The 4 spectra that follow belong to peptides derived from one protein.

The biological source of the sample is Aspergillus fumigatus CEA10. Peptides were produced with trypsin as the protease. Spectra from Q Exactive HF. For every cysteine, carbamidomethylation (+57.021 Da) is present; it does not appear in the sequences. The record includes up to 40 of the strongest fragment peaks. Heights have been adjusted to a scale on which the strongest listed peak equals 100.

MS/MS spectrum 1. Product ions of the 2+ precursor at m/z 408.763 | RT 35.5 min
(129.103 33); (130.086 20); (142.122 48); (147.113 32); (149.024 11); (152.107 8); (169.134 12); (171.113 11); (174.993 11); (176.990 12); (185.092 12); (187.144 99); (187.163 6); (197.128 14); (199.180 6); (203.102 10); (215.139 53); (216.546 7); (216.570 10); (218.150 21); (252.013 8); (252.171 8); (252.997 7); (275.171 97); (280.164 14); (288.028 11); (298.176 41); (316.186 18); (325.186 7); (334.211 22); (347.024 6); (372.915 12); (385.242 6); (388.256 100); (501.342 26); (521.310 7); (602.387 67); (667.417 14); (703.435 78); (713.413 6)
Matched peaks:
y1 +K: 147.113
y2 +A: 218.150
y3 +G: 275.171
y4 +I: 388.256
y5 +I: 501.342
y6 +T: 602.387
y7 +T: 703.435
b2 +IT: 215.139
b3 +T: 316.186
y1-H2O: 129.103
y1-NH3: 130.086
b2-H2O: 197.128
b3-H2O: 298.176
a2: 187.144
IG internal: 171.113
TT-H2O internal: 185.092
TT internal: 203.102
TIIG internal: 385.242
Sequences that fit:
  ITTIIGAK: 99%

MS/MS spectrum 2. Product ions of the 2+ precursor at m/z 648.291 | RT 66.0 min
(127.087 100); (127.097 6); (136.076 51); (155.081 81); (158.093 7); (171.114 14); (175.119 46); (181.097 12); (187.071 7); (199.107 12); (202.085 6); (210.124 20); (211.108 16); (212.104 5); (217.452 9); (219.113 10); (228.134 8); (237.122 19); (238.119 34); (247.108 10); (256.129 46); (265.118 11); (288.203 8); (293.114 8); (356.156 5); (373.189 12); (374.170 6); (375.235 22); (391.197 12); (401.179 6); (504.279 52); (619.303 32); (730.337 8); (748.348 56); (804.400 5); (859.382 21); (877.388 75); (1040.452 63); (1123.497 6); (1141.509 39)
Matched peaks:
y1 +R: 175.119
y2 +I: 288.203
y3 +S: 375.235
y4 +E: 504.279
y5 +D: 619.303
y6 +E: 748.348
y7 +E: 877.388
y8 +Y: 1040.452
y9 +T: 1141.509
b2 +GP: 155.081
b3 +T: 256.129
y1-NH3: 158.093
y6-H2O: 730.337
y7-H2O: 859.382
y9-H2O: 1123.497
b3-H2O: 238.119
b4-H2O: 401.179
a2: 127.087
a3: 228.134
PT-CO internal: 171.114
PT-H2O internal: 181.097
PT internal: 199.107
TY-CO internal: 237.122
TY-H2O internal: 247.108
TY internal: 265.118
YE internal: 293.114
imm Y: 136.076
Sequences that fit:
  GPTYEEDESIR: 99%

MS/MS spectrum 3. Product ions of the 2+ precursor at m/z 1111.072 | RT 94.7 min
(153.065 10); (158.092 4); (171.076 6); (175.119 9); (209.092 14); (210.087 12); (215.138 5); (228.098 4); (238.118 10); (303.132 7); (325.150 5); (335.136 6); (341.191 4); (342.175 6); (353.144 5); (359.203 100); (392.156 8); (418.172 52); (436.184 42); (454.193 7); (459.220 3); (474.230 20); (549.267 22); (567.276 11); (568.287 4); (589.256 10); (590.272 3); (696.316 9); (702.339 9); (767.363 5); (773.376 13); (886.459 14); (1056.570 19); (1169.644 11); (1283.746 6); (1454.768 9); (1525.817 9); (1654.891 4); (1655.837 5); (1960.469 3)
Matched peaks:
y1 +R: 175.119
y3 +PS: 359.203
y4 +D: 474.230
y5 +D: 589.256
y6 +L: 702.339
y7 +A: 773.376
y8 +L: 886.459
y10 +GI: 1056.570
y11 +L: 1169.644
y14 +GDI: 1454.768
y15 +A: 1525.817
b2 +[Gln->pyro-Glu]-QP: 209.092
b4 +GS: 353.144
b5 +T: 454.193
b6 +L: 567.276
b7 +E: 696.316
b8 +A: 767.363
y1-NH3: 158.092
y3-H2O: 341.191
y3-NH3: 342.175
b4-H2O: 335.136
b5-H2O: 436.184
b6-H2O: 549.267
a3: 238.118
a4: 325.150
TL internal: 215.138
Sequences that fit:
  [Gln->pyro-Glu]-QPGSTLEAGDILGILALDDPSR: 99%

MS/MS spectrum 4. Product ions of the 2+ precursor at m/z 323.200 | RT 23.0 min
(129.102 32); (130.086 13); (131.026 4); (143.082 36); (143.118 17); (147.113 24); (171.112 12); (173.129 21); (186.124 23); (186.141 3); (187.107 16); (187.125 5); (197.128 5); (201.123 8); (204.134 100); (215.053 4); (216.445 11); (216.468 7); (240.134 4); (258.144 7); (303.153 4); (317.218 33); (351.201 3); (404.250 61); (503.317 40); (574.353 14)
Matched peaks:
y1 +K: 147.113
y2 +G: 204.134
y3 +L: 317.218
y4 +S: 404.250
y5 +V: 503.317
y6 +A: 574.353
b2 +AA: 143.082
y1-H2O: 129.102
y1-NH3: 130.086
y2-H2O: 186.124
y2-NH3: 187.107
AV-CO internal: 143.118
AV internal: 171.112
SL-CO internal: 173.129
SL internal: 201.123
AVS-H2O internal: 240.134
AVS internal: 258.144
y2-H2O M+1: 187.125
Sequences that fit:
  AAVSLGK: 99%

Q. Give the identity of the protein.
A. Acetyl-CoA carboxylase (CUT6, A0A9P8NP38).